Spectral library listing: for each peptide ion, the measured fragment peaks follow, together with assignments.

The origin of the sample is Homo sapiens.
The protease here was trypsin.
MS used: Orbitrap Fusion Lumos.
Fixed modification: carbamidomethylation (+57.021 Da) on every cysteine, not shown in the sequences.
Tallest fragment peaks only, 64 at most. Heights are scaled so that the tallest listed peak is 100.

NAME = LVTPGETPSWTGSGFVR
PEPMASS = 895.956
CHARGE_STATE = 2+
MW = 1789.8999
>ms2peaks
[1093.541,100] = y10
[1477.703,36] = y14
[272.124,31]
[1422.682,25]
[1180.581,25]
[1194.590,24] = y11
[213.159,23] = b2
[185.164,23] = a2
[362.204,22]
[385.171,22] = int. TPGE
[284.124,20] = int. PGE
[837.445,19]
[739.357,18] = y14 2+
[546.325,18]
[291.166,18]
[723.381,17] = y7
[1380.653,16] = y13
[1065.556,14]
[367.161,12]
[996.489,11] = y9
[475.288,11]
[674.382,11]
[622.332,10] = y6
[175.119,10] = y1
[314.208,9] = b3
[1308.643,9]
[950.526,8]
[155.081,8] = int. PG
[1323.629,8] = y12
[730.350,8] = y14-H2O 2+
[1291.613,8]
[547.279,8] = y10 2+
[909.454,8] = y8
[789.883,7] = y15 2+
[256.129,7] = int. TPG
[486.221,7]
[204.134,6]
[1405.647,6]
[244.128,6]
[357.176,6]
[159.091,5] = immonium W
[171.112,5] = int. TP-CO
[1150.563,5]
[450.198,4]
[243.109,4]
[371.192,4]
[1324.667,4]
[1211.643,4]
[1076.518,4] = y10-NH3
[706.303,4]
[1212.675,4]
[199.108,4] = int. TP
[1578.765,4] = y15
[1151.590,4]
[288.119,4] = int. GET
[201.123,3] = int. VT
[478.276,3] = y4
[343.198,3]
[1362.667,3]
[596.268,3]
[468.208,3]
[1196.605,3]
[341.147,3]
[1162.585,3]
Certainty: very strong

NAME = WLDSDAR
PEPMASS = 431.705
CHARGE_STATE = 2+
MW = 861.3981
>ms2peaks
[246.156,100] = y2
[563.241,95] = y5
[136.075,72]
[159.091,71] = immonium W
[676.325,68] = y6
[249.159,56]
[662.360,53]
[170.060,52]
[416.214,52]
[272.175,48] = a2
[444.257,48]
[255.149,47]
[396.218,46]
[175.118,43] = y1
[586.319,34]
[147.112,32]
[173.128,32]
[110.071,32]
[129.102,31]
[448.215,29] = y4
[694.376,29]
[487.250,27]
[382.682,26]
[667.303,25]
[591.325,22]
[218.149,22]
[120.080,21]
[214.118,20]
[183.112,20]
[141.102,20]
[763.407,19]
[472.325,19]
[304.161,18]
[583.282,18]
[200.142,18]
[173.092,18]
[204.134,18]
[130.086,17]
[201.123,16]
[130.065,16]
[277.155,15]
[132.080,15]
[254.150,14]
[764.369,14]
[566.257,13]
[169.097,13]
[579.349,12]
[187.086,12]
[158.092,11] = y1-NH3
[289.187,11]
[246.181,11]
[213.087,10]
[361.026,9]
[283.144,9]
[178.192,9]
[171.112,8]
[699.399,8]
[160.076,8]
[546.252,7]
[638.384,7]
[159.078,7]
[227.154,7]
[217.136,7]
[128.107,7]
Certainty: very strong

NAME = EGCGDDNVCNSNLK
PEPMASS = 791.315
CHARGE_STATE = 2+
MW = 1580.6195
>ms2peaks
[735.345,100] = y6
[329.091,57] = b3-H2O
[1235.531,41] = y11
[1280.588,35]
[133.042,35] = immonium C(cam)
[834.412,32] = y7
[575.314,30] = y5
[948.456,29] = y8
[301.129,28]
[1063.484,28] = y9
[273.134,26]
[461.271,24] = y4
[1178.509,20] = y10
[1181.520,19]
[829.279,19] = b8-H2O
[295.103,18]
[147.112,18] = y1
[501.140,17] = b5-H2O
[333.086,16] = int. CGD
[374.239,16] = y3
[260.196,15] = y2
[718.318,15] = y6-NH3
[238.082,14]
[169.060,13] = b2-H2O
[186.086,13]
[347.102,12] = b3
[301.095,11]
[1052.474,11]
[616.173,11]
[382.187,11]
[448.114,10] = int. CGDD
[1443.641,10]
[218.059,10] = int. GC
[386.112,10] = b4-H2O
[1046.454,9] = y9-NH3
[1218.506,9] = y11-NH3
[267.108,8]
[178.216,8]
[894.400,7]
[357.213,7] = y3-NH3
[576.310,7]
[202.082,7] = int. NS
[589.236,7]
[275.080,6] = int. CN
[558.287,6] = y5-NH3
[644.197,6]
[713.184,6]
[965.443,6]
[731.199,6] = b7-NH3
[400.198,5]
[1053.464,5]
[745.341,5]
[476.154,5] = int. CNSN
[455.132,5]
[730.217,5]
[572.212,5]
[685.187,5]
[545.130,5]
[717.336,5] = y6-H2O
[811.273,5]
[1161.489,4] = y10-NH3
[562.155,4]
[329.138,4]
[402.129,4]
Certainty: very strong